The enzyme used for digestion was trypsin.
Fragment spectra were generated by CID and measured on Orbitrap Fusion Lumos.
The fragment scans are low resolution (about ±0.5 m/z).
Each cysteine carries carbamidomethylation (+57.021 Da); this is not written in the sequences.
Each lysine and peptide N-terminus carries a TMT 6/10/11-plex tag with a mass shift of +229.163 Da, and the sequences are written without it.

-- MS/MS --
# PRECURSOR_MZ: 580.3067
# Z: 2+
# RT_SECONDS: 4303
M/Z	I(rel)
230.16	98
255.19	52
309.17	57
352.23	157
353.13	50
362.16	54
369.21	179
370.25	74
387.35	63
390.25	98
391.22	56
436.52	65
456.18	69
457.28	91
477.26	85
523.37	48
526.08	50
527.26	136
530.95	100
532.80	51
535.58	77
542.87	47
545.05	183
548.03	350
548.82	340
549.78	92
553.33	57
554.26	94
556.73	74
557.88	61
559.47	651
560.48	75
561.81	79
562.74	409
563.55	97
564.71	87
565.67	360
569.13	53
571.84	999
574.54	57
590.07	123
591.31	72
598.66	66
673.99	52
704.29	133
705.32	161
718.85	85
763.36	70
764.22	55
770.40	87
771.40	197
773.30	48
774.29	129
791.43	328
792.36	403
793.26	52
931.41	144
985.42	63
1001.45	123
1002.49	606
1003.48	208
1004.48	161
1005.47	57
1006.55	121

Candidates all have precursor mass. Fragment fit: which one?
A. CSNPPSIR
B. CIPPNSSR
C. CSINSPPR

C

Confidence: 0.99
Peaks accounted for:
255.19: y2-NH3
352.23: y3-NH3
353.13: y3-NH3 isotope
362.16: a1
369.21: y3
390.25: b1
456.18: y4
477.26: b2
553.33: y5-NH3
590.07: b3
704.29: b4
763.36: a5
770.40: y7
773.30: b5-H2O
774.29: b5-NH3
791.43: b5
985.42: b7